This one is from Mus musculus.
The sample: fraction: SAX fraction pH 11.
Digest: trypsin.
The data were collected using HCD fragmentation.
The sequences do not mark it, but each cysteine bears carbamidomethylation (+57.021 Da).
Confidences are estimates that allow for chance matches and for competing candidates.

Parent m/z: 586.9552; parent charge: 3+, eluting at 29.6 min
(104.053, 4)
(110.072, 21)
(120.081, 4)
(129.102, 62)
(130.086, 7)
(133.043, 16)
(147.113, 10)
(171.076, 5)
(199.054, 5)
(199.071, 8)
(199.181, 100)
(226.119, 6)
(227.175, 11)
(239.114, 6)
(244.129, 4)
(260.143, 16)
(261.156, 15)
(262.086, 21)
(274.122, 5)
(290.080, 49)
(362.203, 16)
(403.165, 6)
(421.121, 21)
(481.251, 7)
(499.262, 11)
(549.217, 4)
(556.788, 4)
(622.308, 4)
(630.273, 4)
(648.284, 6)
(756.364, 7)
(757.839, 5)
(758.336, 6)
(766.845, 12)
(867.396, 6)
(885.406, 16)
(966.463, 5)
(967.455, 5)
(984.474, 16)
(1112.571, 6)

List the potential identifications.
LICEMKVEEQHTNK 0.99

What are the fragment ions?
147.113 (y1), 261.156 (y2), 362.203 (y3), 499.262 (y4), 756.364 (y6), 885.406 (y7), 984.474 (y8), 1112.571 (y9), 556.788 (y9++), 622.308 (y10++), 766.845 (y12++), 227.175 (b2), 129.102 (y1-H2O), 130.086 (y1-NH3), 244.129 (y2-NH3), 481.251 (y4-H2O), 867.396 (y7-H2O), 966.463 (y8-H2O), 967.455 (y8-NH3), 757.839 (y12-H2O++), 758.336 (y12-NH3++), 199.181 (a2), 239.114 (int. HT), 260.143 (int. MK), 262.086 (int. CE-CO), 274.122 (int. IC), 290.080 (int. CE), 403.165 (int. ICE), 421.121 (int. CEM), 549.217 (int. CEMK), 104.053 (Imm-M), 110.072 (Imm-H), 133.043 (Imm-C(cam))

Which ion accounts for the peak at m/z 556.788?
That peak, m/z 556.788, is y9++: the last 9 residues (KVEEQHTNK), charge 2+.

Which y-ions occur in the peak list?
y1, y2, y3, y4, y6, y7, y8, y9, y10 and y12.

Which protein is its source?
Acyl-coenzyme A thioesterase 13 (Acot13, Q9CQR4), residues 38 to 51.

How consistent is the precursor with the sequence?
The deviation from the calculated m/z of 586.9553 is -0.2 ppm.